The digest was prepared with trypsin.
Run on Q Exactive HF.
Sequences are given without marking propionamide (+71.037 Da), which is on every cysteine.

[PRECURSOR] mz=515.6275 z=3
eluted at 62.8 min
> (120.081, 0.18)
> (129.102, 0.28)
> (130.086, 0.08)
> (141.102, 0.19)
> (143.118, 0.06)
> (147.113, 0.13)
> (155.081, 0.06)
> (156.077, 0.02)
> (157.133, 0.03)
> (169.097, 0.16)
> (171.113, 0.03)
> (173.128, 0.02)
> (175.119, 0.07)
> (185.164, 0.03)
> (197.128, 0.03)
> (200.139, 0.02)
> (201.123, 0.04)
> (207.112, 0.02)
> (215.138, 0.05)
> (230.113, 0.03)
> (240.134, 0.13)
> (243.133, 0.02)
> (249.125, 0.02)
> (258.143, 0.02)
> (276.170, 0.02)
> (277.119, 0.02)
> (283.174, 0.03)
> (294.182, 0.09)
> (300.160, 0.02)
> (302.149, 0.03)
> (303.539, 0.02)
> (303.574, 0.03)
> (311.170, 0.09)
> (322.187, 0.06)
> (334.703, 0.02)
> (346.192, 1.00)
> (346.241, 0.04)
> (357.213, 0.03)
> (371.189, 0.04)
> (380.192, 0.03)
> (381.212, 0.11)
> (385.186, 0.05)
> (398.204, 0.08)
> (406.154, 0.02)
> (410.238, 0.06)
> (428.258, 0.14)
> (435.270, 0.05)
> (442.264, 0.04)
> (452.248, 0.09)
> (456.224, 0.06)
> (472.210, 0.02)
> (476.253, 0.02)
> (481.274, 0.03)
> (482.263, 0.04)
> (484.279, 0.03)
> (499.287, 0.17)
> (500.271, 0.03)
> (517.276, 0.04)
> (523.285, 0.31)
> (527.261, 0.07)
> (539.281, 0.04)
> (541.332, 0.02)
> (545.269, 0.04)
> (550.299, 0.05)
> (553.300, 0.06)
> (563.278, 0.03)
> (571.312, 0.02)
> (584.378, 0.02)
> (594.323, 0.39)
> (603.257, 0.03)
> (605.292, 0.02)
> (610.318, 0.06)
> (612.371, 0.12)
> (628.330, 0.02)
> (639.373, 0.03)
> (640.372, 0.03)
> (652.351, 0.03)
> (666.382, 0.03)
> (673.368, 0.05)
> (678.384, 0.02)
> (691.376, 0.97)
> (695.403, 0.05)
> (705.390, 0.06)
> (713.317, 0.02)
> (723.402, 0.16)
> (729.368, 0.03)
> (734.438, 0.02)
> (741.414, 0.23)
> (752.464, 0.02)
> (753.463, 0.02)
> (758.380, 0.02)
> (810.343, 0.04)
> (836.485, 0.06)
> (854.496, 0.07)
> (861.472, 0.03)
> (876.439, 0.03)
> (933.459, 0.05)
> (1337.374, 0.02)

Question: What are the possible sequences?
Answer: ELKEALGLPAAASFK
Confidence: very high

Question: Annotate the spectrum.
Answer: [(120.081, "imm F"), (129.102, "y1-H2O"), (130.086, "y1-NH3"), (141.102, "int. PA-CO"), (143.118, "int. LG-CO"), (147.113, "y1"), (169.097, "int. PA"), (171.113, "int. LG"), (215.138, "a2"), (230.113, "int. AAS"), (240.134, "int. PAA"), (243.133, "b2"), (258.143, "int. KE"), (276.170, "y2-H2O"), (294.182, "y2"), (311.170, "int. PAAA"), (346.192, "y7(2+)"), (371.189, "int. EALG"), (381.212, "y3"), (398.204, "int. PAAAS"), (442.264, "int. LKEA"), (452.248, "y4"), (482.263, "b4-H2O"), (500.271, "b4"), (523.285, "y5"), (545.269, "int. PAAASF"), (553.300, "b5-H2O"), (571.312, "b5"), (594.323, "y6"), (666.382, "b6-H2O"), (673.368, "y7-H2O"), (691.376, "y7"), (723.402, "b7-H2O"), (741.414, "b7"), (836.485, "b8-H2O"), (854.496, "b8")]

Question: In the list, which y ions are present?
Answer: y1, y2, y3, y4, y5, y6 and y7.